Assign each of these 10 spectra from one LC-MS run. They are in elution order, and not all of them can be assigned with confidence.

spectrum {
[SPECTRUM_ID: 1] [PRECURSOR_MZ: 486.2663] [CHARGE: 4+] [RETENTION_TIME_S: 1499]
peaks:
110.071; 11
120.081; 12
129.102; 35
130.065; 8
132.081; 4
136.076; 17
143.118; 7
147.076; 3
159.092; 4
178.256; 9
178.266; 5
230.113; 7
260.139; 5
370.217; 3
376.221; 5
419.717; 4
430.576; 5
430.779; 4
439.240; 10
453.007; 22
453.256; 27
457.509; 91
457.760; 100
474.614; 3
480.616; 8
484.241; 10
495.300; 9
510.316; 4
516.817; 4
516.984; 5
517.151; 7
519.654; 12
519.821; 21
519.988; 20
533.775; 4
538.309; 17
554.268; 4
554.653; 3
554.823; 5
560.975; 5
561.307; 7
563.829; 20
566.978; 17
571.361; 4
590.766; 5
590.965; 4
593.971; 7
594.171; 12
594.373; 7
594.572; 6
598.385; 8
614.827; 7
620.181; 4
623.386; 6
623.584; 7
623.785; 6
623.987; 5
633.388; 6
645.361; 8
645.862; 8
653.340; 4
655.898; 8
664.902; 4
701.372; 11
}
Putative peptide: DPRGAGVYHEVKAMRKK (prob. 90%)
Explained peaks: immonium H 110.071 | y1-H2O+ 129.102 | immonium Y 136.076 | y9+++ 376.221 | y10+++ 430.576 | y7++ 430.779 | y16++++ 457.509 | y16++++ isotope 457.760 | y8++ 495.300 | b6+ 554.268 | y9-H2O++ 554.823 | y9++ 563.829 | y5+ 633.388 | y10++ 645.361 | y10++ isotope 645.862 | b7+ 653.340

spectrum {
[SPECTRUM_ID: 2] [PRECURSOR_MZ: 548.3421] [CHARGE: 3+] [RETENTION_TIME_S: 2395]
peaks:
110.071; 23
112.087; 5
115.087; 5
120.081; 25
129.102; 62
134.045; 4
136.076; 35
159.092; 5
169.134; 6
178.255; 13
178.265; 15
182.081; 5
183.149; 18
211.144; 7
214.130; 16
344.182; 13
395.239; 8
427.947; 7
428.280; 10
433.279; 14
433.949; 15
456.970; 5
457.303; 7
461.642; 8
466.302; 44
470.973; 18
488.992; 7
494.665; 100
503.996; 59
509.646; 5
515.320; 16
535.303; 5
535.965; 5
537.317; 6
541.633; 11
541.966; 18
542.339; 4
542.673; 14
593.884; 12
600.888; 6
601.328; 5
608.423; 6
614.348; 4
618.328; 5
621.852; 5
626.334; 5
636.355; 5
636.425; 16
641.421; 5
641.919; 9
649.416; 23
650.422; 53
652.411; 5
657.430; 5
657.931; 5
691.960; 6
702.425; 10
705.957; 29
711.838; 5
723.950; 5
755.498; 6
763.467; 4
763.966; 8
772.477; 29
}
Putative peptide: VPSRVIHIRKLPID (prob. 99%)
Explained peaks: immonium H 110.071 | immonium R-NH3 112.087 | y1+ 134.045 | a2+ 169.134 | y3+ 344.182 | b7++ 395.239 | y13+++ 515.320 | parent-H2O+++ 542.339 | parent-NH3+++ 542.673 | b10++ 593.884 | b11-H2O++ 641.421 | b11-NH3++ 641.919 | b11++ 650.422 | b6+ 652.411 | y12++ 723.950 | b13++ 755.498 | y13-H2O++ 763.467 | y13-NH3++ 763.966 | y13++ 772.477

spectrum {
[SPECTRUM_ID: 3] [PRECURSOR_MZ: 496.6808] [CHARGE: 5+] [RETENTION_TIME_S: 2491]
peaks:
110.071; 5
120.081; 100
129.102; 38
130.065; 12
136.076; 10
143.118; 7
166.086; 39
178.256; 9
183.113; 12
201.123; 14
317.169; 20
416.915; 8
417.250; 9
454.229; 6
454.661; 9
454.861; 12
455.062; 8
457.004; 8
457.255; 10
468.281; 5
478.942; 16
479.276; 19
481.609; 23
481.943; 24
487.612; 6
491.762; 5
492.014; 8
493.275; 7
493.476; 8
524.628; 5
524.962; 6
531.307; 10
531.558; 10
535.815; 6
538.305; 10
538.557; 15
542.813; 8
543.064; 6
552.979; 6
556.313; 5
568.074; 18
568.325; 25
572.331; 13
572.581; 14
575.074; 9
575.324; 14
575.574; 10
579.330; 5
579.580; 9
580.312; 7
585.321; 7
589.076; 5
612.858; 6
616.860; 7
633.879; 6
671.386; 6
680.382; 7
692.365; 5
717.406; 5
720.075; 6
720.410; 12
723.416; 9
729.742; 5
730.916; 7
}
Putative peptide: KAVKGKYKFLQKYYHRGAFF (prob. 60%); else something else (prob. 40%)
Explained peaks: immonium H 110.071 | immonium F 120.081 | immonium Y 136.076 | y1+ 166.086 | b2-NH3+ 183.113 | parent-NH3^5 493.275 | parent-NH3^5 isotope 493.476 | b16+++ 680.382

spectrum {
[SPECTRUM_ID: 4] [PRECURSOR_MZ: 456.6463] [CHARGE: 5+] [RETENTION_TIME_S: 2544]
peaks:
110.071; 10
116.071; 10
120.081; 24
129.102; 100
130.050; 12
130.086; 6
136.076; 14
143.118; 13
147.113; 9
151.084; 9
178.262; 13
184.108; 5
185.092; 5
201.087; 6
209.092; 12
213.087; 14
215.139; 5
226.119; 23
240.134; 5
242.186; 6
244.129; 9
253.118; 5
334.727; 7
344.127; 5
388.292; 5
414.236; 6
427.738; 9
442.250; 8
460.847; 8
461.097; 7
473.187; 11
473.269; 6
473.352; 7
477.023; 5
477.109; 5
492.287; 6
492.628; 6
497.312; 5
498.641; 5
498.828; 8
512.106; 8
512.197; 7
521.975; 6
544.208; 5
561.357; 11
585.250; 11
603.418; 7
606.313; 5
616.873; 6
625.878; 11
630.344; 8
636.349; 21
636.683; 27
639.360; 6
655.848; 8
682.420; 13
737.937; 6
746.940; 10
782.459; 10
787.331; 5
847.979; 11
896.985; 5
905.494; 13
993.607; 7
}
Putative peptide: [Acetyl]-SDKPDMAEIEKFDKSKLKK (prob. 99%)
Explained peaks: immonium F 120.081 | y1-H2O+ 129.102 | b1+ 130.050 | y1-NH3+ 130.086 | y1+ 147.113 | PDM internal 344.127 | y3+ 388.292 | y8++ 497.312 | y13+++ 521.975 | PDMAE internal 544.208 | y9++ 561.357 | b5+ 585.250 | y5+ 603.418 | y10-H2O++ 616.873 | y10++ 625.878 | y16+++ 636.349 | y16+++ isotope 636.683 | y11++ 682.420 | y12-H2O++ 737.937 | y12++ 746.940 | y13++ 782.459 | b7+ 787.331 | y14++ 847.979 | y15-NH3++ 896.985 | y15++ 905.494 | y8+ 993.607

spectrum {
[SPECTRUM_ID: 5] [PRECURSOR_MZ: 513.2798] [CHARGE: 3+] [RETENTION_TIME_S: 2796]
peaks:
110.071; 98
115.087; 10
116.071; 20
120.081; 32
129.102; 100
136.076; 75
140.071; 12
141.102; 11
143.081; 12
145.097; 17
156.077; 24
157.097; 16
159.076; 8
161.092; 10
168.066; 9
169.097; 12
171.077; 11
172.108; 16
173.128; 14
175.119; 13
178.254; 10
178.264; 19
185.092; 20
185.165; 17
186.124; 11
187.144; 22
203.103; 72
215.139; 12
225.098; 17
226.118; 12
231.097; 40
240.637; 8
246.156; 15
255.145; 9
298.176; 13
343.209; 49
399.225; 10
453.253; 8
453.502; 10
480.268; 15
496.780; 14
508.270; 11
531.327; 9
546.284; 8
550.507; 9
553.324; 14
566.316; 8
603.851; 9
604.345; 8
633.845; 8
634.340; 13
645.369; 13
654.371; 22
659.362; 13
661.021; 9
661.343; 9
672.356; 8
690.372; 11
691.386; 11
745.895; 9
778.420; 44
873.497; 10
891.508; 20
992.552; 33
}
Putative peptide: TETTITISWRTKT (prob. 99%)
Explained peaks: y2-NH3++ 116.071 | a2+ 203.103 | b2+ 231.097 | y8++ 496.780 | b5+ 546.284 | y9++ 553.324 | y10++ 603.851 | y11-H2O++ 645.369 | y11++ 654.371 | y5+ 691.386 | y6+ 778.420 | y7-H2O+ 873.497 | y7+ 891.508 | y8+ 992.552

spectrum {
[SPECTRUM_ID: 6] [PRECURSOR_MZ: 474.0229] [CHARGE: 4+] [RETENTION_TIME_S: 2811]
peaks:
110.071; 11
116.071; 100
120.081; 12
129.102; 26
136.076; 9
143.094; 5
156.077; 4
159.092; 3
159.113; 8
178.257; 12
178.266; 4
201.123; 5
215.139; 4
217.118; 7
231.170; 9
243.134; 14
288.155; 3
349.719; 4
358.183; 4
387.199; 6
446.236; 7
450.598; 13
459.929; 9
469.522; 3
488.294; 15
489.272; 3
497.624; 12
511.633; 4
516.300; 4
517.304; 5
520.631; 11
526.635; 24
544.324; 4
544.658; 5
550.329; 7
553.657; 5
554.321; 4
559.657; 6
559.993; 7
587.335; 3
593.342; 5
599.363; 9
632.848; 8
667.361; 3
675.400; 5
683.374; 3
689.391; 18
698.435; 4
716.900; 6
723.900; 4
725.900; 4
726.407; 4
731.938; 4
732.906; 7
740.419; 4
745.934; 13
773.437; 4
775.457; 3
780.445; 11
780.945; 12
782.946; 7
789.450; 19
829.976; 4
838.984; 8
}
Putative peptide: SNRIKVWKDHLISVTP (prob. 99%)
Explained peaks: immonium H 110.071 | y1+ 116.071 | immonium W 159.092 | IS internal 201.123 | y2+ 217.118 | SVT internal 288.155 | b6++ 349.719 | b3+ 358.183 | b11+++ 459.929 | parent-H2O++++ 469.522 | b12+++ 497.624 | y5+ 516.300 | b13+++ 526.635 | b14+++ 559.657 | b14+++ isotope 559.993 | b15+++ 593.342 | b5+ 599.363 | b10++ 632.848 | b11++ 689.391 | b6+ 698.435 | b12++ 745.934 | b13-H2O++ 780.445 | b13-H2O++ isotope 780.945 | b13++ 789.450 | b14-H2O++ 829.976 | b14++ 838.984

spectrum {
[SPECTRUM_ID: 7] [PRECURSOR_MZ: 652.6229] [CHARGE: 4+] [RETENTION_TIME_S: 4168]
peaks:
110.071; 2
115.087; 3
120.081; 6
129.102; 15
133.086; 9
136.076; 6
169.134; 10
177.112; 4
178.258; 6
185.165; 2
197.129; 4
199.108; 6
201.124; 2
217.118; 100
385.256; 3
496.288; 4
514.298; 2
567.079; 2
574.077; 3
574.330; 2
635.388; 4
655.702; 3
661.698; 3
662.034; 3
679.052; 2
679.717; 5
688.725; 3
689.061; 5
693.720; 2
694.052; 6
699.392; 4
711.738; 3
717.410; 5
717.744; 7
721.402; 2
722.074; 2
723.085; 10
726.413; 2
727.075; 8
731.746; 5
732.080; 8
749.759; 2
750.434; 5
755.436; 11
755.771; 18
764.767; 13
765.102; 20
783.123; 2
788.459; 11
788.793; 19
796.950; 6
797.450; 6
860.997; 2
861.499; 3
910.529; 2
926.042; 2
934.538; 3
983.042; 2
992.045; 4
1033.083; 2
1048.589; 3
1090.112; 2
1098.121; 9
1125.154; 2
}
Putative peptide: KAGKEPGLQIWRVEKFDLVPVPT (prob. 90%)
Explained peaks: b3-H2O++ 120.081 | y2-H2O+ 199.108 | y2+ 217.118 | b4+ 385.256 | b5-H2O+ 496.288 | b5+ 514.298 | b15+++ 574.330 | b17+++ 661.698 | b17+++ isotope 662.034 | b18+++ 699.392 | b20+++ 764.767 | b20+++ isotope 765.102 | b14++ 796.950 | b14++ isotope 797.450 | b15++ 860.997 | b15++ isotope 861.499 | b16++ 934.538 | b17-H2O++ 983.042 | b17++ 992.045 | b18++ 1048.589 | b19++ 1098.121

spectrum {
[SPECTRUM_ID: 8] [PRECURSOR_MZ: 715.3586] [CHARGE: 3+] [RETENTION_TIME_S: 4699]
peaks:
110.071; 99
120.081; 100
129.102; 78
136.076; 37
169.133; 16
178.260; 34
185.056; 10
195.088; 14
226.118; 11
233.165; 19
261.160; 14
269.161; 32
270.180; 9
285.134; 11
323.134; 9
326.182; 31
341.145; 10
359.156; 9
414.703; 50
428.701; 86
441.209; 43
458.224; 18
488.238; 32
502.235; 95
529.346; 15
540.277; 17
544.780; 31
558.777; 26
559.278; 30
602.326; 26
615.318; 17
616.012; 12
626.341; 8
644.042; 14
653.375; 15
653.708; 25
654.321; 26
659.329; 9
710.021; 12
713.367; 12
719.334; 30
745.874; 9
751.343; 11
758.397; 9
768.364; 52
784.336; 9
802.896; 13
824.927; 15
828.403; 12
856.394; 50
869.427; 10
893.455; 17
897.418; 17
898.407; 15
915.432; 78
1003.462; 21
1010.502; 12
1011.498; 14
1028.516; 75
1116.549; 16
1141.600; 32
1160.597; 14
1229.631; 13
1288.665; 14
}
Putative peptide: DDKVNFHFILFNNVDGHL (prob. 99%)
Explained peaks: immonium H 110.071 | immonium F 120.081 | GH internal 195.088 | FI-CO internal 233.165 | FI internal 261.160 | y2+ 269.161 | FH internal 285.134 | y3+ 326.182 | b3-H2O+ 341.145 | b3+ 359.156 | b7++ 428.701 | y4+ 441.209 | b4+ 458.224 | b8++ 502.235 | y5+ 540.277 | b9++ 558.777 | b9++ isotope 559.278 | b10++ 615.318 | y6+ 654.321 | y12++ 713.367 | b6+ 719.334 | b12++ 745.874 | y7-NH3+ 751.343 | y7+ 768.364 | b13++ 802.896 | a7+ 828.403 | b7+ 856.394 | y15++ 893.455 | y8-H2O+ 897.418 | y8-NH3+ 898.407 | y8+ 915.432 | b8+ 1003.462 | y9-H2O+ 1010.502 | y9-NH3+ 1011.498 | y9+ 1028.516 | b9+ 1116.549 | y10+ 1141.600 | b10+ 1229.631 | y11+ 1288.665

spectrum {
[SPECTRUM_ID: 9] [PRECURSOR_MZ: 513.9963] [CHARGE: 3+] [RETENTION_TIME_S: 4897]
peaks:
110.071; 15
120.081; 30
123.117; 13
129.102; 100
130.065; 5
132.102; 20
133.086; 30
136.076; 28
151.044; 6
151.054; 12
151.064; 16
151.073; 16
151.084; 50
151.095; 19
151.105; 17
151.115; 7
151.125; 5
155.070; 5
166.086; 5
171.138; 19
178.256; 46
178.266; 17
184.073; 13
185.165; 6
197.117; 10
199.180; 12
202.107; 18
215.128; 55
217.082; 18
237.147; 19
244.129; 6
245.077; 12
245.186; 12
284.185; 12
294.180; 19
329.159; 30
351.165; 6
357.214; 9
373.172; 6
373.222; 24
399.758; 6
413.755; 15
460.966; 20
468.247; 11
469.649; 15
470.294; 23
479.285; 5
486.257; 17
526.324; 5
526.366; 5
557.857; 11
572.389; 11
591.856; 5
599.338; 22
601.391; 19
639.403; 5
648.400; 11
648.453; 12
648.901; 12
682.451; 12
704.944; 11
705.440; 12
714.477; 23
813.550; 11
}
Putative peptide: DEKLIKVLDKLLL (prob. 99%)
Explained peaks: y1+ 132.102 | a2+ 217.082 | b2+ 245.077 | y2+ 245.186 | LDK internal 357.214 | b3+ 373.172 | b7++ 413.755 | b4-H2O+ 468.247 | b8++ 470.294 | b4+ 486.257 | b10++ 591.856 | b5+ 599.338 | y5+ 601.391 | b11++ 648.400 | y11++ 648.453 | b11++ isotope 648.901 | b12++ 704.944 | b12++ isotope 705.440 | y6+ 714.477 | y7+ 813.550

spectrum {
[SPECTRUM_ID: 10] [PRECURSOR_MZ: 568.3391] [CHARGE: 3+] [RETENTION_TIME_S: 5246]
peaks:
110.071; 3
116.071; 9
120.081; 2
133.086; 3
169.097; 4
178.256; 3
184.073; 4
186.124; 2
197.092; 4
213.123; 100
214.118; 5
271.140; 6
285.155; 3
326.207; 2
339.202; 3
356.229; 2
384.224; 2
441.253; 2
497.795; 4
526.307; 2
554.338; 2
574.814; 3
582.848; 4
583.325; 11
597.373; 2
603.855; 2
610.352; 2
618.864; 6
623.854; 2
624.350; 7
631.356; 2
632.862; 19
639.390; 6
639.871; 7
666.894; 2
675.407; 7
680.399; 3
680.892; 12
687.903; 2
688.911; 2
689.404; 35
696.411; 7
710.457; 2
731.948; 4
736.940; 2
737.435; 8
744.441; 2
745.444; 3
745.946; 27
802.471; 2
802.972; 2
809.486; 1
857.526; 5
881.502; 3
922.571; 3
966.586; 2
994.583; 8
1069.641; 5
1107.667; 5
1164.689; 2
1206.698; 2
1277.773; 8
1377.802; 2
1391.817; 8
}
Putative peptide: VNGILHFIDRVLLPP (prob. 99%)
Explained peaks: immonium H 110.071 | y1+ 116.071 | immonium F 120.081 | a2+ 186.124 | b2-NH3+ 197.092 | y2+ 213.123 | b2+ 214.118 | b3+ 271.140 | NGI internal 285.155 | y3+ 326.207 | a4+ 356.229 | b4+ 384.224 | b10-NH3++ 574.814 | b10++ 583.325 | y10++ 603.855 | b11-H2O++ 623.854 | b11-NH3++ 624.350 | b11++ 632.862 | b12-H2O++ 680.399 | b12-NH3++ 680.892 | b12++ 689.404 | b13-H2O++ 736.940 | b13-NH3++ 737.435 | y13++ 745.444 | b13++ 745.946 | y14++ 802.471 | y14++ isotope 802.972 | y7+ 809.486 | y8+ 922.571 | y9+ 1069.641 | y10+ 1206.698 | b12+ 1377.802

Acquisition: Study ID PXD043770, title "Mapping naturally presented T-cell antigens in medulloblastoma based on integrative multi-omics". Biological source: Homo sapiens. Conditions of this sample: material: brain tumor tissue; clinical group: medulloblastoma; extract: HLA class II immunoprecipitation (Tü39 and L243). These peptides were analyzed without prior protease digestion. The fragmentation method was HCD, and the measurements were made on Orbitrap Fusion Lumos.